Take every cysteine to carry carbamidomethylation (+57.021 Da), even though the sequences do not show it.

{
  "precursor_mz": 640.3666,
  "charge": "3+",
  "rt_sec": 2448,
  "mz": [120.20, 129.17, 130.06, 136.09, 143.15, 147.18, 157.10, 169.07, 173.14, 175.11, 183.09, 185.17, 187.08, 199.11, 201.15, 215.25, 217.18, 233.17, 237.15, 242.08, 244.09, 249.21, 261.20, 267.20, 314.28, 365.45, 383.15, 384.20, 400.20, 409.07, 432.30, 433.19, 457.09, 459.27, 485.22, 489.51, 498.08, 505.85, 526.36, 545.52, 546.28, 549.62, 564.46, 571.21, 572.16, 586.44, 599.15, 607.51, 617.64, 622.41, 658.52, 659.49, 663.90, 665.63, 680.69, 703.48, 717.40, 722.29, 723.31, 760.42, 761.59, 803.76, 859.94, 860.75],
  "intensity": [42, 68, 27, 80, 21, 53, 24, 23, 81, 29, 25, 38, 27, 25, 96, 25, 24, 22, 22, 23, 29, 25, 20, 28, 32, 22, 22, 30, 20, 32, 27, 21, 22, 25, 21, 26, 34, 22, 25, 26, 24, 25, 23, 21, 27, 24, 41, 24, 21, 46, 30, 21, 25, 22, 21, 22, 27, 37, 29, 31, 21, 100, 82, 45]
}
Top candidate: AEIYSNIDKNIILTAIK (prob. 0.99)
Modified residues: none; Formula: C87H147N21O27; Theoretical neutral mass: 1918.0775 Da; Precursor error: +0.2 ppm; Explained intensity: 38%; Bonds covered: 8 of 16; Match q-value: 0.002; Observed mass: 1918.078 Da; Residues the ladder does not order: A1-E2, N6-I11, T14-I16
Fragment ions:
| m/z | ion |
|---|---|
| 129.17 | y1-18 |
| 136.09 | immonium Y |
| 147.18 | y1 |
| 173.14 | a2 |
| 183.09 | b2-18 |
| 201.15 | b2 |
| 314.28 | b3 |
| 432.30 | y4 |
| 459.27 | b4-18 |
| 545.52 | y5 |
| 564.46 | b5 |
| 658.52 | y6 |
| 722.29 | y13(2+) |
| 803.76 | y14(2+) |
| 859.94 | y15(2+) |

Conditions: Species sampled: Buchnera aphidicola str. APS (Acyrthosiphon pisum). Experimental condition: strain: APS (symbiont of Acyrthosiphon pisum); material: Buchnera cells isolated from pea aphids; host: Acyrthosiphon pisum line LSR1, 4th instar. Enzyme: trypsin. Instrument = Orbitrap Fusion. Fragment m/z values are accurate only to about 0.5.